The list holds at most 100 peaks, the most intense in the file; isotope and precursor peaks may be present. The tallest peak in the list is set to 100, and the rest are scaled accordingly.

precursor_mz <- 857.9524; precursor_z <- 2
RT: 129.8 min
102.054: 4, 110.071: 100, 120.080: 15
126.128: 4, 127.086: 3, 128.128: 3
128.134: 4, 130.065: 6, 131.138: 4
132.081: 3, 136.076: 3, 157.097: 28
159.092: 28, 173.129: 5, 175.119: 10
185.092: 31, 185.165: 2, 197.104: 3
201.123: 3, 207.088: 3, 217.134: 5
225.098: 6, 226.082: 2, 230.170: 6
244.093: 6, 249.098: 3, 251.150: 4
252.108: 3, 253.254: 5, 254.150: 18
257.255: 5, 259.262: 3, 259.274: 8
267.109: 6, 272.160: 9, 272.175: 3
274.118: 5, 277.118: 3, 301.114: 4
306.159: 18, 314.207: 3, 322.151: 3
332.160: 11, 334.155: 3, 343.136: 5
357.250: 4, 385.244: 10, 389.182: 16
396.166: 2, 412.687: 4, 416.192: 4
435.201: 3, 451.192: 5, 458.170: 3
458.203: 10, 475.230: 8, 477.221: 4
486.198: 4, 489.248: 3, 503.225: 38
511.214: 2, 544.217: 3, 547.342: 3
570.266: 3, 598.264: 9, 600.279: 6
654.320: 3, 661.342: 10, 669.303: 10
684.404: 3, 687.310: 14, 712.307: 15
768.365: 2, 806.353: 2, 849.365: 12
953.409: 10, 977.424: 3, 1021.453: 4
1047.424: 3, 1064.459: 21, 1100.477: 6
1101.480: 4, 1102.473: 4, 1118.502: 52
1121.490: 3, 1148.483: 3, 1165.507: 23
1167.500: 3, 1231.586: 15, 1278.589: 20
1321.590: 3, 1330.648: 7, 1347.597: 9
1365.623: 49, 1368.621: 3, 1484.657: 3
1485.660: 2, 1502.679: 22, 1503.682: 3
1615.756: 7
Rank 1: ASLLVIPAC[Carbamidomethyl]EPNQFR
Probability correct: 0.99
Mods: carbamidomethylation on C9
Elemental formula: C76H123N21O22S
Monoisotopic mass: 1713.8872 Da
Matched intensity: 19%
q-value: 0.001
From protein: Heparan sulfate proteoglycan 2 (Perlecan) (MGAL_10B082162, A0A8B6H9R0)
Residues: 682-696
Species: Mytilus galloprovincialis
Neutral mass: 1713.890 Da
What each peak is: 175.12 y1, 661.34 y5, 1021.45 y8, 1118.50 y9, 1231.59 y10, 1330.65 y11, 272.16 b3, 385.24 b4, 254.15 b3-H2O, 357.25 a4, 102.05 immonium E, 120.08 immonium F, 126.13 reporter, 128.13 reporter, 128.13 reporter, 131.14 reporter

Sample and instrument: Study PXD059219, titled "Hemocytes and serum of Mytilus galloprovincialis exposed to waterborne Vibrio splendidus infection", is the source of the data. The sample originates from Mytilus galloprovincialis. Sample details: run type: fraction series; material: hemocytes; tmt mix: 5 control and 5 Vibrio splendidus infected pools; fraction: high pH fraction 5. Peptides were produced with trypsin as the protease. The data come from LTQ Orbitrap Elite.